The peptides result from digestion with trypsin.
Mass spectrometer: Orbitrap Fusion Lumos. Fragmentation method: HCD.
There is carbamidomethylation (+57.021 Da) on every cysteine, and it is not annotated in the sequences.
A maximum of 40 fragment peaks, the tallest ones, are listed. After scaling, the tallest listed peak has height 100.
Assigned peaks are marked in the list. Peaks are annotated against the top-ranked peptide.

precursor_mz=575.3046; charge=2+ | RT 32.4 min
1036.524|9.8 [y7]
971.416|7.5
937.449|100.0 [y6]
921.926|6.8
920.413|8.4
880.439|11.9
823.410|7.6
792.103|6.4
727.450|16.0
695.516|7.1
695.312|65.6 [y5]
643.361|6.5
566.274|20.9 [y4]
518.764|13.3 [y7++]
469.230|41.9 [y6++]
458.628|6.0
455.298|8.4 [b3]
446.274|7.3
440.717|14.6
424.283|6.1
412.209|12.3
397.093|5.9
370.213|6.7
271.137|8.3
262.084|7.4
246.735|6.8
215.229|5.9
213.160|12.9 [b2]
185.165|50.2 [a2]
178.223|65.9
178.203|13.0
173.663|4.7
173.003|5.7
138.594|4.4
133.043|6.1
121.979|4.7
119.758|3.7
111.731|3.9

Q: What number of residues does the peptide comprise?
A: Its length is 8 residues.

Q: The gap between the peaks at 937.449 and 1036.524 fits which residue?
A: Between the peaks lies a gap of 99.075, matching valine (V), for which the residue mass is 99.068.

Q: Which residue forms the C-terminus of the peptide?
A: Arginine, written R.

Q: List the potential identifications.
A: LVK[GG]ENNYR (99%)